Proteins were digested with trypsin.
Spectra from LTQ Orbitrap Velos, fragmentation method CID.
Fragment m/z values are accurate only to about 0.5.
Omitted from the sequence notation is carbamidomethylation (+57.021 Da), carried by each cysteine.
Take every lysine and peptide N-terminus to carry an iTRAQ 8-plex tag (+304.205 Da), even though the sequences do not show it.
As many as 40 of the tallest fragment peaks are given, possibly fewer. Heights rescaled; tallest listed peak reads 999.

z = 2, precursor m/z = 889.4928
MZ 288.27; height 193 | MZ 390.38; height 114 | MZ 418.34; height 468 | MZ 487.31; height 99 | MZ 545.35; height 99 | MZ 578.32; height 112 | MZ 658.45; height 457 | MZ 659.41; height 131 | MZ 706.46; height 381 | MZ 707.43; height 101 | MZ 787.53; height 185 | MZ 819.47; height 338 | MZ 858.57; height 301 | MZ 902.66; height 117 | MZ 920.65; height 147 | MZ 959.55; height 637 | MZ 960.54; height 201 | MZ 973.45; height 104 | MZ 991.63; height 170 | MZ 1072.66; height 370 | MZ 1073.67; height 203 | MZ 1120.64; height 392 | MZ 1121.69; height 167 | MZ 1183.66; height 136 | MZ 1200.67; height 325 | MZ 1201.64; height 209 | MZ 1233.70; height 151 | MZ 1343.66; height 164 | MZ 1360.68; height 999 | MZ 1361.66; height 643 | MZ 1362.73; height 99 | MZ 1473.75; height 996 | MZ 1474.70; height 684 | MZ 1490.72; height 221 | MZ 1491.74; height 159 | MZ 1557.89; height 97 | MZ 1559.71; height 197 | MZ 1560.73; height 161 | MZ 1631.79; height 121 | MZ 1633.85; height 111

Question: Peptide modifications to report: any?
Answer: The answer is no.

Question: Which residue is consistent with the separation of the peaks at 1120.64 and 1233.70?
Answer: The separation is 113.06, consistent with leucine or isoleucine (L/I) at residue mass 113.08.

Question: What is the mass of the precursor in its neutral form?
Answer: Take the m/z, subtract 1.00728, multiply what remains by 2, and you get 1776.971 Da.

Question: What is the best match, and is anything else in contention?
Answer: LCQLTAELQELR (99%)

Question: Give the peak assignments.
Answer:
288.27 y2
390.38 a1
418.34 b1
545.35 y4
578.32 b2
658.45 y5
659.41 y5 13C
706.46 b3
707.43 b3 13C
787.53 y6
819.47 b4
858.57 y7
902.66 b5-18
920.65 b5
959.55 y8
960.54 y8 13C
991.63 b6
1072.66 y9
1073.67 y9 13C
1120.64 b7
1121.69 b7 13C
1183.66 y10-17
1200.67 y10
1201.64 y10 13C
1233.70 b8
1343.66 y11-17
1360.68 y11
1361.66 y11 13C
1473.75 b10-17
1474.70 b10-17 13C
1490.72 b10
1491.74 b10 13C

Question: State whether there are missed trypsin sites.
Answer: None were missed.

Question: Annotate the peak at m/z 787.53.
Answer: You are looking at y6 at m/z 787.53, which corresponds to the last 6 residues (ELQELR), charge 1+.

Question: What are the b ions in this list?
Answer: b1, b2, b3, b4, b5, b6, b7, b8 and b10.